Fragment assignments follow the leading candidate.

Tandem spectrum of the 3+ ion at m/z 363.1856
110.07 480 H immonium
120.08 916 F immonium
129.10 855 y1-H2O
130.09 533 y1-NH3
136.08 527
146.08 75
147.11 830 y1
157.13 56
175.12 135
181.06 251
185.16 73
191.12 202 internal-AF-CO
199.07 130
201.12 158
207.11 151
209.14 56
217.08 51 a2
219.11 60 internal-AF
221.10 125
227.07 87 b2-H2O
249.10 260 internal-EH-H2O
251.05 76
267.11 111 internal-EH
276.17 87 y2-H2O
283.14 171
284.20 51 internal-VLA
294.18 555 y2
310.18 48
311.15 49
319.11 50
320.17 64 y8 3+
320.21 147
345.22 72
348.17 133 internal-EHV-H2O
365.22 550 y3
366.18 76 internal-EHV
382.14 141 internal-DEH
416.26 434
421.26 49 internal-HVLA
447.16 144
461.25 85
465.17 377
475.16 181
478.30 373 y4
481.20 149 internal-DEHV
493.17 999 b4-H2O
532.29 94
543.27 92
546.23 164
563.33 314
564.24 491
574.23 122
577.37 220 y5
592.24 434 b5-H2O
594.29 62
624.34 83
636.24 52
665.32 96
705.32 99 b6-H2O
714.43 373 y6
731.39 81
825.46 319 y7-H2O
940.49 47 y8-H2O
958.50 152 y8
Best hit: EDEHVLAFK [confident]
Modifications: none | Theoretical neutral mass: 1086.5346 Da | Explained intensity: 64% | Bonds covered: 7 of 8 | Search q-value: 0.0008 | Cleavage: one end was not made by the enzyme

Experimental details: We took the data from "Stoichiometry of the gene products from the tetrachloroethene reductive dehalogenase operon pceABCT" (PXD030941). Proteins were cut into peptides with trypsin. Spectrometer: Orbitrap Exploris 480.